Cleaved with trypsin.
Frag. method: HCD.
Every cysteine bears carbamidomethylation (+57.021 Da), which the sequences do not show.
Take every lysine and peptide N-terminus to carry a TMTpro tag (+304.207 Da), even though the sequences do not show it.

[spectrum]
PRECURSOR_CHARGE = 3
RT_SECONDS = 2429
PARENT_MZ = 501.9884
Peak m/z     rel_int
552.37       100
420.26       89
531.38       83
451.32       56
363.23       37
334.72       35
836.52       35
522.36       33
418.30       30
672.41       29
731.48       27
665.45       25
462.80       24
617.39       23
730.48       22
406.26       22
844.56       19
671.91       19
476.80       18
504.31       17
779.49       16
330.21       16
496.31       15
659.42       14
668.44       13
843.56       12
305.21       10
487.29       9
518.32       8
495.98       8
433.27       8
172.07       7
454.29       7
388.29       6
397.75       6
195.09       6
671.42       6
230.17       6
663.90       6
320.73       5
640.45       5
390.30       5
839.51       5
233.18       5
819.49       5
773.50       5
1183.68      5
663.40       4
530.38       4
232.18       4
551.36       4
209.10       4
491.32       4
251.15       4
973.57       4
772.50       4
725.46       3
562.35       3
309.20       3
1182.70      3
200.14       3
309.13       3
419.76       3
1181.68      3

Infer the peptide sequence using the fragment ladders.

Precursor: m/z 501.9884; charge: 3+; neutral mass: 1502.943 Da.

Series: y; read from: C-terminus; start: water plus a proton (19.018):
y1 451.32: +432.30 = K(+304.21)
y2 552.37: +101.05 = T
y3 665.45: +113.08 = L/I
y4 779.49: +114.04 = N
y5 836.52: +57.03 = G
y6 973.57: +137.05 = H
Difference between MH+ and the last y ion: 530.38 = maybe L/I + L/I, after taking off the terminal +304.21

Series: b; read from: N-terminus; start: a proton (1.007):
b1 418.30: +417.29 = L/I with the terminal +304.21
b2 531.38: +113.08 = L/I
b3 668.44: +137.06 = H
b4 725.46: +57.02 = G
b5 839.51: +114.05 = N
Gap between the last b ion and the whole peptide (MH+, less water): 646.43 = an unread stretch

The matched sequence, LLHGNITK, has a theoretical mass of 1502.943 Da. The masses do not tell L from I, so that choice is not read from the ladders.

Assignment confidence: 0.99
Peaks accounted for: 172.07 is int GN | 195.09 is int HG | 251.15 is int LH | 305.21 is whole tag | 309.13 is int HGN | 334.72 is b(3) 2+ | 363.23 is b(4) 2+ | 390.30 is a(1) | 418.30 is b(1) | 420.26 is b(5) 2+ | 451.32 is y(1) | 476.80 is b(6) 2+ | 487.29 is y(6) 2+ | 495.98 is parent-H2O 3+ | 496.31 is parent-NH3 3+ | 518.32 is b(7)-H2O 2+ | 531.38 is b(2) | 552.37 is y(2) | 640.45 is a(3) | 665.45 is y(3) | 668.44 is b(3) | 725.46 is b(4) | 779.49 is y(4) | 819.49 is y(5)-NH3 | 836.52 is y(5) | 839.51 is b(5) | 973.57 is y(6)